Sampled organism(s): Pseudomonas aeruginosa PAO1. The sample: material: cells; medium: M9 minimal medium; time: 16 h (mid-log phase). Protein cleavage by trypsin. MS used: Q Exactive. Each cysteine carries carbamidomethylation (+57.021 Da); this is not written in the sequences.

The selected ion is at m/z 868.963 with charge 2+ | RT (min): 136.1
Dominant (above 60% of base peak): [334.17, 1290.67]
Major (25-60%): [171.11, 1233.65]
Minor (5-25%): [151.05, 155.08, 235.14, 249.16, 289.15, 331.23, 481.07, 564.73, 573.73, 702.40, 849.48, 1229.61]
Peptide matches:
#1 VAYLGPEGTFTQAAALK - highly likely, 90%
Mods: none; Elemental formula: C80H125N19O24; Monoisotopic mass: 1735.9145 Da; Matched intensity: 77%; Bond coverage: 7 of 16; From protein: Bifunctional chorismate mutase/prephenate dehydratase (pheA, Q9HZ67)
Peak labels: 1290.67 y13+ | 334.17 b3+ | 1233.65 y12+ | 171.11 b2+ | 849.48 y8+ | 702.40 y7+ | 155.08 int GP | 331.23 y3+